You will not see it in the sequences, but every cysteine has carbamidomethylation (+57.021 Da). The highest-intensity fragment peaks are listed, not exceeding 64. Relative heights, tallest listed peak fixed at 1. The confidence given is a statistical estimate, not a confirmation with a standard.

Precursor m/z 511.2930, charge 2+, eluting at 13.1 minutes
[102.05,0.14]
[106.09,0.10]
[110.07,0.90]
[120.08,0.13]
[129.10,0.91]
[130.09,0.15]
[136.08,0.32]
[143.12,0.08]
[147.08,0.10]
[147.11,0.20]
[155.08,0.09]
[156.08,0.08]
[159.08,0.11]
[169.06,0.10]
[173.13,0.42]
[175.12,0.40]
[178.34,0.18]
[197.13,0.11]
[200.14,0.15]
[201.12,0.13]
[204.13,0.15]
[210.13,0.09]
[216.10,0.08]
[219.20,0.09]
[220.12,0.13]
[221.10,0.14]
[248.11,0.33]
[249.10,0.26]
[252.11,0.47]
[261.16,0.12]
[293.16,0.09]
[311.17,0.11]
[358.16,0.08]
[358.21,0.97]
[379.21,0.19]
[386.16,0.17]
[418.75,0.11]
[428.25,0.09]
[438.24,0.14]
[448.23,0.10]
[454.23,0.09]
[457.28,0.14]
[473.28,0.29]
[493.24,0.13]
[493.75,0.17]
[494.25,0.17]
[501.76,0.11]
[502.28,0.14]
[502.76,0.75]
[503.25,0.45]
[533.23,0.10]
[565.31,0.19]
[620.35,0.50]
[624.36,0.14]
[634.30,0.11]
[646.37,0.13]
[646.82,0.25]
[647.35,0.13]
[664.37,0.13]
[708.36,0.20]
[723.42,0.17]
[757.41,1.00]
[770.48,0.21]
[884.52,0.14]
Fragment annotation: 147.11 y1 +K, 204.13 y2 +G, 261.16 y3 +G, 358.21 y4 +P, 457.28 y5 +V, 770.48 y8 +TIV, 884.52 y9 +N, 252.11 b2 +HN, 565.31 b5 +TIV, 664.37 b6 +V, 438.24 b9++ +PGG, 129.10 y1-H2O, 130.09 y1-NH3, 448.23 b4-H2O, 646.37 b6-H2O, 647.35 b6-NH3, 502.28 p-H2O++, 311.17 internal VPGG, 428.25 internal NTIV, 110.07 imm. H
ID: HNTIVVPGGK
Match probability: 99%
Precursor error: -0.2 ppm | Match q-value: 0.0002 | Source protein: Probable phosphoribulokinase (VC_2613, Q9KNW7) | Protein positions: 257-266 | Measured neutral mass: 1020.571 Da | Order taken from the database: T3-V5

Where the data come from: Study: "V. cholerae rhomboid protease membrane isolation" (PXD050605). The sample is from Vibrio cholerae O1 biovar El Tor str. N16961. Recorded for this sample: strain: N16961; material: membrane fraction; fraction: gel band 10. Proteolysis: trypsin. These spectra were measured on Orbitrap Fusion Lumos.